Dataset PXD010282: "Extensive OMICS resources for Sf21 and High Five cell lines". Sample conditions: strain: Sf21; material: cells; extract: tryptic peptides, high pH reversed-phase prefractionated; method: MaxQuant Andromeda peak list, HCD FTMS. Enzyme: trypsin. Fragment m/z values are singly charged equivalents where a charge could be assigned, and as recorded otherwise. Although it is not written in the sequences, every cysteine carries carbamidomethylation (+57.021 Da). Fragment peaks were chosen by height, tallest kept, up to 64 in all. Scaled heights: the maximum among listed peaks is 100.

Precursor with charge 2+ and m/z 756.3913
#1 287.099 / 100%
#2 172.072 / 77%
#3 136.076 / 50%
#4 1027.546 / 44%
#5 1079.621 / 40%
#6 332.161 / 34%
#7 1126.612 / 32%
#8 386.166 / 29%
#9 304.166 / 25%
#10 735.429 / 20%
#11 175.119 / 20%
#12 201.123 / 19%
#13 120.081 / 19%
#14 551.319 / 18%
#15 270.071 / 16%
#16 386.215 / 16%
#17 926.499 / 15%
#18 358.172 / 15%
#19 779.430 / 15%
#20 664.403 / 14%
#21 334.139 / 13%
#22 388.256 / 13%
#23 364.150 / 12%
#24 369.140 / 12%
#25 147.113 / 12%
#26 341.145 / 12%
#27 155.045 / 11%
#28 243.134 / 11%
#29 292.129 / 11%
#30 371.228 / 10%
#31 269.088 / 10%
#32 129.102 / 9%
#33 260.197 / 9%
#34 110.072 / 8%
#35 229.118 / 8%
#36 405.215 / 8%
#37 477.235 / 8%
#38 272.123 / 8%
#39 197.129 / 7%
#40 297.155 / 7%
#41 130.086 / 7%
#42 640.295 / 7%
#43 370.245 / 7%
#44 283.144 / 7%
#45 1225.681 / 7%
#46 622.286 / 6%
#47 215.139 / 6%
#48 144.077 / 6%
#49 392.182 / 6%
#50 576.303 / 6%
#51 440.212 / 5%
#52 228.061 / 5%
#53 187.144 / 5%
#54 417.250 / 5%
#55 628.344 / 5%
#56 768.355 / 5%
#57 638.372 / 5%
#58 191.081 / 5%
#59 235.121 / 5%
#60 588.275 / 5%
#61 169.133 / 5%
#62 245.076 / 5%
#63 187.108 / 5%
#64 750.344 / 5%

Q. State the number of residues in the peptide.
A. Peptide length = 13 residues.

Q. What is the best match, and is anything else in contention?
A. NGDVVTFDLYQIK [0.99]

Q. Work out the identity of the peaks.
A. 147.11 [y1 +K]; 260.20 [y2 +I]; 388.26 [y3 +Q]; 551.32 [y4 +Y]; 664.40 [y5 +L]; 779.43 [y6 +D]; 926.50 [y7 +F]; 1027.55 [y8 +T]; 1126.61 [y9 +V]; 1225.68 [y10 +V]; 172.07 [b2 +NG]; 287.10 [b3 +D]; 386.17 [b4 +V]; 129.10 [y1-H2O]; 130.09 [y1-NH3]; 370.25 [y3-H2O]; 371.23 [y3-NH3]; 155.05 [b2-NH3]; 269.09 [b3-H2O]; 270.07 [b3-NH3]; 369.14 [b4-NH3]; 144.08 [a2]; 358.17 [a4]; 201.12 [int. VT]; 229.12 [int. DL]; 272.12 [int. GDV]; 292.13 [int. YQ]; 364.15 [int. TFD]; 392.18 [int. DLY]; 405.22 [int. LYQ]; 477.24 [int. TFDL]; 120.08 [imm. F]; 136.08 [imm. Y]

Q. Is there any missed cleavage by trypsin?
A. No missed cleavages.

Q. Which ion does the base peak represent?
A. m/z 287.099 is assigned as b3, that is, the first 3 residues (NGD), charge 1+.

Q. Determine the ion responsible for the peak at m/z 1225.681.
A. The m/z 1225.681 peak is y10, meaning the last 10 residues (VVTFDLYQIK), charge 1+.